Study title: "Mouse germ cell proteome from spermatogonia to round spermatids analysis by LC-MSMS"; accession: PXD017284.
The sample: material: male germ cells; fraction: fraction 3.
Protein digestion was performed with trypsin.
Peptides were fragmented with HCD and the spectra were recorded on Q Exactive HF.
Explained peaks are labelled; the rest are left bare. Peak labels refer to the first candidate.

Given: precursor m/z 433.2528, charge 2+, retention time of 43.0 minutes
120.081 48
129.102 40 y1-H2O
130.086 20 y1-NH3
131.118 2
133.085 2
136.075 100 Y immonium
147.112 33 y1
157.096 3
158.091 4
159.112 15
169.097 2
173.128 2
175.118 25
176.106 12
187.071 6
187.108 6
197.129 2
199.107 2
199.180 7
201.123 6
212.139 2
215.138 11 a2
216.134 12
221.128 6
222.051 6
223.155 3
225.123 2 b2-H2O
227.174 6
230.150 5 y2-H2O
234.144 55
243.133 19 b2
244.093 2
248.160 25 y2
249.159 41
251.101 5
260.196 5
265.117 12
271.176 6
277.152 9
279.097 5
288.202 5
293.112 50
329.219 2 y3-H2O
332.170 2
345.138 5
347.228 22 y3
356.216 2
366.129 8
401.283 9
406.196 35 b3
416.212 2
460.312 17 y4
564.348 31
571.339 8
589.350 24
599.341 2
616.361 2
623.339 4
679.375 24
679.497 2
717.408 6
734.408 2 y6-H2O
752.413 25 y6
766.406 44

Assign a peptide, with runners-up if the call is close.
#1 LEYIVTK | 99%
Likely also present: VSDYLLR (2+), giving y1 175.118, b2 187.108, y2 288.202, y3 401.283, y4 564.348, y5 679.375, y6 766.406